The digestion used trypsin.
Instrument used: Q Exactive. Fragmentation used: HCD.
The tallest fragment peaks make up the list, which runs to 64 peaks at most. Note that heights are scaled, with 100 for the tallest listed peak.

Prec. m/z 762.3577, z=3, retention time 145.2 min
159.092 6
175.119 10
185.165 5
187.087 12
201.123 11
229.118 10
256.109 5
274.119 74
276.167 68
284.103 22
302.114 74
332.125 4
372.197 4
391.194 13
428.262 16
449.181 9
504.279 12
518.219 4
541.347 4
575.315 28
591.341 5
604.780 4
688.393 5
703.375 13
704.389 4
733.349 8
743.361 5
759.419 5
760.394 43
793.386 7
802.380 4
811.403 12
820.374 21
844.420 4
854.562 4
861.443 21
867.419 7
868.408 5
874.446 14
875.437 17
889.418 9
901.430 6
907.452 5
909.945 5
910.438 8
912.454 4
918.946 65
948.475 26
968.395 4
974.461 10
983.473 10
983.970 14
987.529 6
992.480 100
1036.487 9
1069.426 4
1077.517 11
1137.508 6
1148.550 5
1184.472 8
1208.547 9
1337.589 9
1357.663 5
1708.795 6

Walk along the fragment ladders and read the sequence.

The precursor has m/z 762.3577 and charge 3+, which gives a neutral mass of 2284.051 Da.

Start at 19.018 (water plus a proton) and follow the y series from the C-terminus:
y1 175.119: +156.101 = R
y2 276.167: +101.048 = T
y3 391.194: +115.027 = D
y4 504.279: +113.085 = L/I
y5 575.315: +71.036 = A
y6 703.375: +128.060 = Q
y7 760.394: +57.019 = G
y8 861.443: +101.049 = T
y9 948.475: +87.032 = S
y10 1077.517: +129.042 = E
y11 1148.550: +71.033 = A
Gap from the last y ion to MH+: 1136.51 = a stretch that the mass alone does not identify

Stepping through the b ions from the N-terminus, beginning from a proton (1.007):
b2 302.114: +301.107 = possibly D + W (order not shown)
b3 449.181: +147.067 = F
b? 820.374: +371.193 = a stretch that the mass alone does not identify
b? 1137.508: +317.134 = possibly M + W (order not shown)
b? 1208.547: +71.039 = A
b? 1337.589: +129.042 = E

Partial sequence: <gap 301.107>F<gap 371.193><gap 317.134>AESTGQALDTR. Each L may be isoleucine.

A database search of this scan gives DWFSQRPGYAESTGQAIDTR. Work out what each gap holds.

301.107: DW, 301.106 by calculation
371.193: SQR, 371.192 by calculation
317.134: PGY, 317.138 by calculation
Whole peptide: calculated 2284.051 Da, measured 2284.051.

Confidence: very high, 99%
Matched peaks:
992.480,y18++
302.114,b2
274.119,a2
276.167,y2
918.946,y17++
760.394,y7
575.315,y5
948.475,y9
284.103,b2-H2O
820.374,b6
861.443,y8
875.437,y16++
983.970,y18-NH3++
391.194,y3
703.375,y6
504.279,y4
811.403,y15++
1077.517,y10
201.123,internal ID-CO
229.118,internal ID
175.119,y1
983.473,y18-H2O++
449.181,b3
1337.589,b11
1208.547,b10
733.349,y14++
910.438,y17-NH3++
159.092,Imm-W
1137.508,b9
743.361,y7-NH3
909.945,y17-H2O++
1148.550,y11
604.780,b10++
372.197,internal SQR
844.420,y8-NH3